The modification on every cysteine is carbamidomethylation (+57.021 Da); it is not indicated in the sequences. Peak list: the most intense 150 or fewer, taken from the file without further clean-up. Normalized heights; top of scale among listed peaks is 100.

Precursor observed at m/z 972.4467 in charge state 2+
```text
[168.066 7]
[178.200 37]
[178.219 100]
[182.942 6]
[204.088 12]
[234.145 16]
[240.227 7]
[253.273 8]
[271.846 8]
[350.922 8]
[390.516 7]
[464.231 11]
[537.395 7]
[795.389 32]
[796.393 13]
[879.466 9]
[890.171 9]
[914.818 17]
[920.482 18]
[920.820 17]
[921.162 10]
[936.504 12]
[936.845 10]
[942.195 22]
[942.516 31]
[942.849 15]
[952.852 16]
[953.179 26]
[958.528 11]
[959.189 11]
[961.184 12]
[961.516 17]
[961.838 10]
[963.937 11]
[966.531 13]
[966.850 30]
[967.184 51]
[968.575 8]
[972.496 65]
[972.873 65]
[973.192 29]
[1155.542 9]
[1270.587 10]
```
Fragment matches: 234.145 y2, 464.231 y4, 795.389 y7, 1155.542 y10, 1270.587 y11, 963.937 precursor-NH3 2+, 796.393 y7 13C
Peptide: MATNQKDCSLPYATESK
How sure: high
Runners-up: none close
Elemental formula: C80H130N22O30S2
Calculated mass: 1942.8765 Da
Precursor error: +1.2 ppm
Bonds covered: 5 of 16
Source protein: Fibulin-1 (FBLN1, F6PLV7)
Taxon: Macaca mulatta
Neutral mass: 1942.879 Da
Order taken from the database: M1-K6, C8-L10, P11-A13, T14-E15, S16-K17

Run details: Species sampled: Macaca mulatta. Experimental condition: material: depleted plasma; health: cortical injury of primary motor cortex; time: 14 days after injury (before second infusion). enzyme=trypsin. Mass spectrometer: Orbitrap Fusion Lumos. Fragmentation method: HCD.